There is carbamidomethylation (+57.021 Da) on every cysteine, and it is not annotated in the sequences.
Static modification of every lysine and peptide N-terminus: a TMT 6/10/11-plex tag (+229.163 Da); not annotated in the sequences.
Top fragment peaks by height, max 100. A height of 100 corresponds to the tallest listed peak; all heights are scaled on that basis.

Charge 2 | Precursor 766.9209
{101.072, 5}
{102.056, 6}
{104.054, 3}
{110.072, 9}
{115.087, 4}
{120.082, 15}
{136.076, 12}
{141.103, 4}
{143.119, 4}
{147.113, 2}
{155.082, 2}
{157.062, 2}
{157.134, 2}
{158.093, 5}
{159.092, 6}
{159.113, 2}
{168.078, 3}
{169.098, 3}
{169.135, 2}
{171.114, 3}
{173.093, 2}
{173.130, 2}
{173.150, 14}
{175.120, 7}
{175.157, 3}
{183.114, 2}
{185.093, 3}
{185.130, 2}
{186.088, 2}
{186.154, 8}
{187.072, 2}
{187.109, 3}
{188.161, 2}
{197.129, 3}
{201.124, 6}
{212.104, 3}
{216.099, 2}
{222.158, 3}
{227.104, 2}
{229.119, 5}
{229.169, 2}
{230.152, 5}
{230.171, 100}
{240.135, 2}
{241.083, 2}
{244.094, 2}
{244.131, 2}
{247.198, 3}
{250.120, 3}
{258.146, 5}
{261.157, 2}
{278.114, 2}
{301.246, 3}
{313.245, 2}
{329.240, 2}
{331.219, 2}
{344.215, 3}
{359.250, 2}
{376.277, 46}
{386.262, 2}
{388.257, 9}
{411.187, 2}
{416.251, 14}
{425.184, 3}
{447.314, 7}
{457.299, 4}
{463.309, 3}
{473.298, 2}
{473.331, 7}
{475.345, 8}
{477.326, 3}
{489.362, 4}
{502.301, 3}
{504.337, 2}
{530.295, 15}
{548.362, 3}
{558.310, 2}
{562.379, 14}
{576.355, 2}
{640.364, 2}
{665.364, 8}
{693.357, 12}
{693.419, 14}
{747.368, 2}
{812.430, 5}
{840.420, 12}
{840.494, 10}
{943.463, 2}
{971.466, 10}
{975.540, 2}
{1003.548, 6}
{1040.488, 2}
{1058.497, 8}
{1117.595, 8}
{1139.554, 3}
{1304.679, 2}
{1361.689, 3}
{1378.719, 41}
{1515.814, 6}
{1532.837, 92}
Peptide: WNYFMSVK (0.99)
Modified residues: only the fixed ones; Calculated monoisotopic mass: 1531.8263 Da; Precursor error: +0.6 ppm; Matched intensity: 61%; Bond coverage: 7 of 7; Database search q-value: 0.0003; Precursor neutral mass: 1531.827 Da; Termini: one end was not made by the enzyme; Order not fixed by the main ion series: none
Peak annotations: y1 = 376.277 | y2 = 475.345 | y3 = 562.379 | y4 = 693.419 | y5 = 840.494 | y6 = 1003.548 | y7 = 1117.595 | b1 = 416.251 | b2 = 530.295 | b3 = 693.357 | b4 = 840.420 | b5 = 971.466 | b6 = 1058.497 | y1-NH3 = 359.250 | b6-H2O = 1040.488 | b7-H2O = 1139.554 | a1 = 388.257 | a2 = 502.301 | a3 = 665.364 | a4 = 812.430 | prec = 1532.837 | internal-NYF = 425.184 | immonium M = 104.054 | immonium F = 120.082 | immonium Y = 136.076 | immonium W = 159.092 | cleaved tag = 230.171

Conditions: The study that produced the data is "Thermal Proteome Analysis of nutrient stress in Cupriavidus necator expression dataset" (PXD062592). Organism(s): Cupriavidus necator H16. Experimental condition: strain: H16; material: cells. Digestion: trypsin. The instrument was Q Exactive. The software merged each recognised isotope cluster into one peak at charge 1.